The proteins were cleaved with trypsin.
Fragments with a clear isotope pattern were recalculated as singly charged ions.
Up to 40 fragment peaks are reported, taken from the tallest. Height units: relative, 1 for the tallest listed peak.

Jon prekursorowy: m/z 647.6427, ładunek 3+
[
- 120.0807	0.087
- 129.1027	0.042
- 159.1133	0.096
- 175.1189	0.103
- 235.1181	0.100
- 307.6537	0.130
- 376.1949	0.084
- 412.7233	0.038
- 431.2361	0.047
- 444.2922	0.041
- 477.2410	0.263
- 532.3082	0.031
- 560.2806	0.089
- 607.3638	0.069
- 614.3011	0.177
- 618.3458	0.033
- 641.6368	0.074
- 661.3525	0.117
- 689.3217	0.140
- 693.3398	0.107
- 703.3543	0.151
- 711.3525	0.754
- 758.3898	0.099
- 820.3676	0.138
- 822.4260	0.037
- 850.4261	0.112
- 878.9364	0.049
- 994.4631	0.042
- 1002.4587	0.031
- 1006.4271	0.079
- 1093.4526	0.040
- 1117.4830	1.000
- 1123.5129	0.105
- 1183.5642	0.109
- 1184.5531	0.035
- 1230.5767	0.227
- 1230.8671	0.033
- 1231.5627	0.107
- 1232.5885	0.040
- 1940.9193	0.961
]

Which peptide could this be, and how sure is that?
* MRELLDEDDLPHTGSGR, 99%

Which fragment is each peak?
y1 = 175.1189 | PH internal = 235.1181 | y6^2 = 307.6537 | y4 = 376.1949 | y8^2 = 412.7233 | y5 = 477.2410 | y6 = 614.3011 | prec-18^3 = 641.6368 | y7-18 = 693.3398 | y7 = 711.3525 | b6 = 758.3898 | b8 = 1002.4587 | b9 = 1117.4830 | b10 = 1230.5767 | prec = 1940.9193

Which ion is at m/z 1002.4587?
At m/z 1002.4587 the ion is b8, which denotes the first 8 residues (MRELLDED), charge 1+.

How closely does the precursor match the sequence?
The calculated m/z equals 647.6425; accordingly, the error equals +0.2 ppm.